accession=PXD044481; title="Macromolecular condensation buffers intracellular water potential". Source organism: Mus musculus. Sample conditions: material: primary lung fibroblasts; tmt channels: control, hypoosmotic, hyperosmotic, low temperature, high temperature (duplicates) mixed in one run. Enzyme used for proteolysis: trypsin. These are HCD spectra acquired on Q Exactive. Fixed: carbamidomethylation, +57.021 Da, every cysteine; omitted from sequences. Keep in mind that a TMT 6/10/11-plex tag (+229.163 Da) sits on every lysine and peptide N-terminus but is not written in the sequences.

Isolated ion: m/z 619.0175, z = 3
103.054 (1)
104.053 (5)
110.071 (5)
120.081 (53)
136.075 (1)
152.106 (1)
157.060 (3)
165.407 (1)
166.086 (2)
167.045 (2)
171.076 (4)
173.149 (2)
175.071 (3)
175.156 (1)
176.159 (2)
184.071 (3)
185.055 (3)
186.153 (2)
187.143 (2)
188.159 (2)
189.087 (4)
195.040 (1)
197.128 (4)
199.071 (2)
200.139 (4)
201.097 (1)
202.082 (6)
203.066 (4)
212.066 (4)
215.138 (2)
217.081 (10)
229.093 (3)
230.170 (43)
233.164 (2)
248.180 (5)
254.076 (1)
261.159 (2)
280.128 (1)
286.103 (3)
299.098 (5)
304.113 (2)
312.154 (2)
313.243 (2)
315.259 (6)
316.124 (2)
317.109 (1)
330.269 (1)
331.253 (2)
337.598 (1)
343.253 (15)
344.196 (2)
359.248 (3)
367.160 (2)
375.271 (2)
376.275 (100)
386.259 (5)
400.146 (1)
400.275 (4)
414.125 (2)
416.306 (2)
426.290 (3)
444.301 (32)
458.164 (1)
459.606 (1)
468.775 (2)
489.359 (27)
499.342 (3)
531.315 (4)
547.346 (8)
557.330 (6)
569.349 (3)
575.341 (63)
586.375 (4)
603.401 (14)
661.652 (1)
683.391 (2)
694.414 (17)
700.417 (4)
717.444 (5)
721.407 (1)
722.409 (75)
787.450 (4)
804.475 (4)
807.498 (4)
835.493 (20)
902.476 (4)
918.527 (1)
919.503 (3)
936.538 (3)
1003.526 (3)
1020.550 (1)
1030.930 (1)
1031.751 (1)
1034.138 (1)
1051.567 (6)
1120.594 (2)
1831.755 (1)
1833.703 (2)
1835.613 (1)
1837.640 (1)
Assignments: 104.053 (immonium M), 120.081 (immonium F), 175.071 (int(DS-CO)), 184.071 (int(SN-H2O)), 185.055 (int(DS-H2O)), 187.143 (int(LT-CO)), 189.087 (int(TD-CO)), 197.128 (int(LT-H2O)), 199.071 (int(TD-H2O)), 201.097 (int(NN-CO)), 202.082 (int(SN)), 203.066 (int(DS)), 215.138 (int(LT)), 217.081 (int(TD)), 229.093 (int(NN)), 230.170 (cleaved tag), 233.164 (int(FL-CO)), 261.159 (int(FL)), 286.103 (int(TDS-H2O)), 299.098 (int(DSN-H2O)), 304.113 (int(TDS)), 315.259 (a1), 316.124 (int(SNN)), 317.109 (int(DSN)), 343.253 (b1), 359.248 (y1-NH3), 376.275 (y1), 416.306 (a2), 426.290 (b2-H2O), 444.301 (b2), 489.359 (y2), 547.346 (a3), 557.330 (b3-H2O), 575.341 (b3), 586.375 (y3-NH3), 603.401 (y3), 694.414 (a4), 700.417 (y4-NH3), 717.444 (y4), 722.409 (b4), 787.450 (y5-NH3), 804.475 (y5), 807.498 (a5), 835.493 (b5), 902.476 (y6-NH3), 918.527 (b6-H2O), 919.503 (y6), 936.538 (b6), 1003.526 (y7-NH3), 1020.550 (y7), 1051.567 (b7), 1120.594 (b8-H2O)
Matches:
  LTMFLTDSNNIK: 0.99
Elemental formula: C77[13C]8H141N17[15N]2O24S | Calculated monoisotopic mass: 1854.0327 Da | Error: -1.1 ppm | Share of listed intensity explained: 85% | Cleavages seen: 11 of 11 | Organism: Mus musculus | Order not fixed by the main ion series: none